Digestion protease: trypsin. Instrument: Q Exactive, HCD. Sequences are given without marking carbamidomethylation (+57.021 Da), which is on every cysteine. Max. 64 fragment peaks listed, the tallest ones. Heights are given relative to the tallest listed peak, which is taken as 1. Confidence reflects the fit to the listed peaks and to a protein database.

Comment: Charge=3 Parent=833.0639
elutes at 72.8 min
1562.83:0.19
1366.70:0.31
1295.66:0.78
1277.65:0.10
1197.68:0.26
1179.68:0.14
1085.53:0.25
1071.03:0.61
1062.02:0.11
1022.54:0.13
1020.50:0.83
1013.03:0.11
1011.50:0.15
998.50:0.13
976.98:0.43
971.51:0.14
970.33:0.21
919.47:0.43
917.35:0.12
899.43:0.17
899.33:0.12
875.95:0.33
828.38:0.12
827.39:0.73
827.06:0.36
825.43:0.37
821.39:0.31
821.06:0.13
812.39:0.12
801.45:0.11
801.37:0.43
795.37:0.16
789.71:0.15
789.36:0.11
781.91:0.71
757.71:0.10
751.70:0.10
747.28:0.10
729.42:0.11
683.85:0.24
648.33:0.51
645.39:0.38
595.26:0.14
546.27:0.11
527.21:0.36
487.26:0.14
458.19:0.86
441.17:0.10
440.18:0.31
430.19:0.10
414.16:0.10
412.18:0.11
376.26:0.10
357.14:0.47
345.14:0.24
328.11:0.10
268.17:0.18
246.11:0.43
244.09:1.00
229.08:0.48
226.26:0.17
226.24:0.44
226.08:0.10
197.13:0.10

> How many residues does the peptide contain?
24 residues.

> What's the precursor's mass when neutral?
Result 2496.170 Da; calc: (m/z − 1.00728) × 3.

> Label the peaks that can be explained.
y3	376.26
y6	645.39
y7	812.39
y8	899.43
y9	998.50
y10	1085.53
y12	1295.66
y12++	648.33
y13	1366.70
y13++	683.85
y15	1562.83
y15++	781.91
y16++	825.43
y17++	875.95
y18++	919.47
y19++	976.98
y20++	1020.50
y21++	1071.03
b2	229.08
b3	357.14
b4	458.19
b7	747.28
y8-H3PO4	801.45
y12-H3PO4	1197.68
y12-H2O	1277.65
y20-H3PO4++	971.51
y20-H2O++	1011.50
y21-H2O++	1062.02
b4-H2O	440.18
b4-NH3	441.17
b5-H2O	527.21
b9-H2O	917.35
a4	430.19
precursor-H2O+++	827.06
precursor-NH3+++	827.39
int PV	197.13
int DQ	244.09
int PVA	268.17
int DQT	345.14

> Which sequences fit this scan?
1) (+42.01)-ADQTSDSTSPVAPLSVSS(+79.97)PTATKK (confidence 0.90)
2) (+42.01)-ADQTSDSTSPVAPLSVS(+79.97)SPTATKK (confidence 0.05)
The peaks do not settle the modification site.

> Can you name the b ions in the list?
b2, b3, b4 and b7.

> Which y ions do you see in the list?
y3, y6, y7, y8, y9, y10, y12, y13, y15, y16, y17, y18, y19, y20 and y21.